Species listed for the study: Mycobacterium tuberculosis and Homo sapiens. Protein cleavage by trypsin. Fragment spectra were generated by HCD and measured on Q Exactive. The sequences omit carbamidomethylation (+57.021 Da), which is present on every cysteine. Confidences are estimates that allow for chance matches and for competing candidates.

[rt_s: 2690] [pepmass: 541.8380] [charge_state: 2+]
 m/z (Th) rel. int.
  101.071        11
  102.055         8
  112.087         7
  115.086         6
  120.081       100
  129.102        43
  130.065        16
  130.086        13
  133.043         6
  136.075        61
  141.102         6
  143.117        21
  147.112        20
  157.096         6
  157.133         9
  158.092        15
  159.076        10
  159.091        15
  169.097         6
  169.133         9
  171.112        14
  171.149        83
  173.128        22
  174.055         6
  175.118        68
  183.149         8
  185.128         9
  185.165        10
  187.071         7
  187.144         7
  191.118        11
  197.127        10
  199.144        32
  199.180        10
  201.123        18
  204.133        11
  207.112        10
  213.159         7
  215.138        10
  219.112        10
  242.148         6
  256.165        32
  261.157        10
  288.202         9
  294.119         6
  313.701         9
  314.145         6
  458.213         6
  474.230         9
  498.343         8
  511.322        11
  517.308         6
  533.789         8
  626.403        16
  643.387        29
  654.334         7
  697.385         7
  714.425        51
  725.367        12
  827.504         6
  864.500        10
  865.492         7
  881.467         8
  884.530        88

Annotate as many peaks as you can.
175.118 y1 +R; 288.202 y2 +L; 643.387 y6; 714.425 y7 +A; 827.504 y8 +L; 884.530 y9 +G; 199.144 b2 +VV; 256.165 b3 +G; 158.092 y1-NH3; 171.149 a2; 242.148 int(GLA); 314.145 int(AGNA); 112.087 imm(R-NH3)

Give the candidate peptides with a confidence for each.
VVGLAGNAILR (high, 99%)